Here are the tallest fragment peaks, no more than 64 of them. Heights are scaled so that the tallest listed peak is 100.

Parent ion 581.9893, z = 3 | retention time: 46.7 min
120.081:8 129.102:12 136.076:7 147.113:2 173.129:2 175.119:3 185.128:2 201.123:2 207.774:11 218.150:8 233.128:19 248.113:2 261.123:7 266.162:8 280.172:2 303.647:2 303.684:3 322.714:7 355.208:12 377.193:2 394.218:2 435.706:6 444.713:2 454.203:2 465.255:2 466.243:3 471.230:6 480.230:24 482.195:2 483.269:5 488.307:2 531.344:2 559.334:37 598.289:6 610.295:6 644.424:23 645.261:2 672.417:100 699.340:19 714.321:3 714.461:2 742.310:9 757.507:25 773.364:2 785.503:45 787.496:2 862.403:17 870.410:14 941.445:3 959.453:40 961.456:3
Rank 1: ARFLALLPYTDQHKA, probability 0.99
Modified residues: none | Formula: C81H126N22O21 | Calculated monoisotopic mass: 1742.9468 Da | Share of listed intensity explained: 83% | Neutral mass: 1742.946 Da | Order not fixed by the main ion series: A1-A5, K14-A15
Marked peaks: [(218.15, "y2"), (355.21, "y3"), (483.27, "y4"), (598.29, "y5"), (699.34, "y6"), (862.40, "y7"), (959.45, "y8"), (480.23, "y8²⁺"), (559.33, "b5"), (280.17, "b5²⁺"), (672.42, "b6"), (785.50, "b7"), (201.12, "y2-NH3"), (465.26, "y4-H2O"), (466.24, "y4-NH3"), (941.45, "y8-H2O"), (471.23, "y8-H2O²⁺"), (644.42, "a6"), (757.51, "a7"), (185.13, "int(LA)"), (233.13, "int(PY-CO)"), (261.12, "int(PY)"), (266.16, "int(HK)"), (394.22, "int(QHK)"), (482.20, "int(TDQH)"), (742.31, "int(PYTDQH)"), (120.08, "immonium F"), (136.08, "immonium Y")]

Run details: Organism of origin: Burkholderia sp. H5.7(2011). The digest was prepared with trypsin. MS used: Q Exactive.